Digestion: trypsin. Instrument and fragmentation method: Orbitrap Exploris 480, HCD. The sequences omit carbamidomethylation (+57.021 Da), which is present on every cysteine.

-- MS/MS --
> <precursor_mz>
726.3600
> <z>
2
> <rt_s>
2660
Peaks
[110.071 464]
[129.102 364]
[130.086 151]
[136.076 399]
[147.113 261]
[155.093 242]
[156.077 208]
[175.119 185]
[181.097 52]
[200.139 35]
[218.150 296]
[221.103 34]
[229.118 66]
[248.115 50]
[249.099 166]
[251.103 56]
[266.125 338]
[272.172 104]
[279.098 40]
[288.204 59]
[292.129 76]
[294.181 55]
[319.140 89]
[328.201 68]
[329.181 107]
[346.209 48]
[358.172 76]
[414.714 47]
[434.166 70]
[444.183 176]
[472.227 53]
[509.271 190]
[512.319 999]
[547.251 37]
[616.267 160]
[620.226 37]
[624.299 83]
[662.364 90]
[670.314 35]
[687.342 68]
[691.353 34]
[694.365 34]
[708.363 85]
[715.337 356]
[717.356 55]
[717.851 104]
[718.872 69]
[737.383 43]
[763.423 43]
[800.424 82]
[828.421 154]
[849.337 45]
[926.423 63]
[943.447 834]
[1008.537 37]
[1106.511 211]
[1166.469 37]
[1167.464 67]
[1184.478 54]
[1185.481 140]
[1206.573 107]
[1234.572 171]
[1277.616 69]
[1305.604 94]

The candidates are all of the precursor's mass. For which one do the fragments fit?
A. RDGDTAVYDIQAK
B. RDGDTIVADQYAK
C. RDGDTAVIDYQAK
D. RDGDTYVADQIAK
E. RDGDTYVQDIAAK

C fits best. Matched b and y ions: 12 for A, 12 for B, 18 for C, 6 for D and 6 for E.

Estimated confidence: 0.99
Ions assigned:
mz,ion
147.113,y1
218.150,y2
346.209,y3
509.271,y4
624.299,y5
737.383,y6
1008.537,y9
444.183,b4
616.267,b6
715.337,b7
358.172,b7 2+
828.421,b8
414.714,b8 2+
943.447,b9
472.227,b9 2+
1106.511,b10
1234.572,b11
1305.604,b12
129.102,y1-H2O
130.086,y1-NH3
200.139,y2-H2O
329.181,y3-NH3
926.423,b9-NH3
687.342,a7
800.424,a8
1206.573,a11
1277.616,a12
717.356,parent-H2O 2+
717.851,parent-NH3 2+
229.118,internal ID
251.103,internal DY-CO
279.098,internal DY
292.129,internal YQ
136.076,imm Y